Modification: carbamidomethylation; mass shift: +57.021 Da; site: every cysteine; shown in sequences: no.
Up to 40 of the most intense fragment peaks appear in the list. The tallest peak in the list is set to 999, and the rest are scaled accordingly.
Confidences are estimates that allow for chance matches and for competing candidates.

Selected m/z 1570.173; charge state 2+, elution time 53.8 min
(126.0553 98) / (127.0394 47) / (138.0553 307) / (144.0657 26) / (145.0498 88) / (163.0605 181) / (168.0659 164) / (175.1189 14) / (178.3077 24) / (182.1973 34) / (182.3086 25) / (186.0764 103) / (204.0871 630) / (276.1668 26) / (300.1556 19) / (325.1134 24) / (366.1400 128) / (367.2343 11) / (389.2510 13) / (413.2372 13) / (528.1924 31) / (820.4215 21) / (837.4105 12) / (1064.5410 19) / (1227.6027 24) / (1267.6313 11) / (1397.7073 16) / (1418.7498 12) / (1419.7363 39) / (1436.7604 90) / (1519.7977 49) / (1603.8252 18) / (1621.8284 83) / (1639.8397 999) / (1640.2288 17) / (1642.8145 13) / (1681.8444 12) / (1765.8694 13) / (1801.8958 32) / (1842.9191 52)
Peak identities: 175.1189 [y1 +R], 276.1668 [y2 +T], 389.2510 [y3 +I], 300.1556 [b3 +ELG], 413.2372 [b4 +L], 138.0553 [ox HexNAc fragment], 144.0657 [ox HexNAc fragment], 168.0659 [ox HexNAc-2H2O], 186.0764 [ox HexNAc-H2O], 204.0871 [ox HexNAc], 366.1400 [ox HexHexNAc], 528.1924 [ox Hex2HexNAc], 820.4215 [Y1^2], 1436.7604 [Y0], 1639.8397 [Y1], 1842.9191 [Y2]
ID: ELGLYNLMN[Glycan:HexNAc2Hex8]ITR (prob. 90%)
Elemental formula: C127H211N19O69S
Bonds covered: 5 of 11
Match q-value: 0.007
From protein: Insulin receptor (INSR, P06213)
Location: 130-141
Protein's organism: Homo sapiens
Observed mass: 3138.331 Da
Residues the ladder does not order: E1-G3, Y5-N9

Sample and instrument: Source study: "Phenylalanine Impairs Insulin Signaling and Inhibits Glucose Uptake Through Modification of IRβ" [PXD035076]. Source organism: Homo sapiens. Recorded for this sample: strain: HepG2; material: cells; genotype: ectopic expression of FLAG-tagged insulin receptor; extract: anti-FLAG immunoprecipitation of insulin receptor, on-bead trypsin digest. enzyme=trypsin. Acquisition details: instrument Orbitrap Fusion Lumos, fragmentation HCD.